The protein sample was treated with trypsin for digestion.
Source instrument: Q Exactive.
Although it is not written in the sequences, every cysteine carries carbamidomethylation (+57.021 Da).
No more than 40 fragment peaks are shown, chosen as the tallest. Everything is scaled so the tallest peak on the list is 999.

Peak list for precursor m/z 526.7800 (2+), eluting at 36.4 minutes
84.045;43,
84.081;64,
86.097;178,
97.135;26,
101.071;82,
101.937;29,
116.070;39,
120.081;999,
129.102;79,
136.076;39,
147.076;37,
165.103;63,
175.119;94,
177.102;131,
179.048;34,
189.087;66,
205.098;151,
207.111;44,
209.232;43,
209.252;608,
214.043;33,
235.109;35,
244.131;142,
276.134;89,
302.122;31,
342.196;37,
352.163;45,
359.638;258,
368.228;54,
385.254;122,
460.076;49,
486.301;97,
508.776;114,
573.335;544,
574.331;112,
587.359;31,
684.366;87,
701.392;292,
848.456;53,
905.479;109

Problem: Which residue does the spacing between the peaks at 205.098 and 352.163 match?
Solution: Gap of 147.065 observed, consistent with residue mass 147.068 for phenylalanine (F).

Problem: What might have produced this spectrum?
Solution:
- FGFQSTPIR, almost certain, 99%

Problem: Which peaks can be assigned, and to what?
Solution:
| m/z | ion |
|---|---|
| 120.081 | imm. F |
| 573.335 | y5 |
| 701.392 | y6 |
| 86.097 | imm. L/I |
| 205.098 | b2 |
| 177.102 | a2 |
| 385.254 | y3 |
| 905.479 | y8 |
| 486.301 | y4 |
| 175.119 | y1 |
| 276.134 | internal-FQ |
| 684.366 | y6-17 |
| 101.071 | imm. Q |
| 189.087 | internal-ST |
| 368.228 | y3-17 |
| 848.456 | y7 |
| 352.163 | b3 |
| 84.045 | imm. Q-17 |
| 342.196 | y6-18^2 |

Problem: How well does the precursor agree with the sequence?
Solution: We calculate m/z 526.7798, so the error is +0.3 ppm.

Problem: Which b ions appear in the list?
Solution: b2 and b3.

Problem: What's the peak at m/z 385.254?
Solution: m/z 385.254 is identified as y3, representing the last 3 residues (PIR), charge 1+.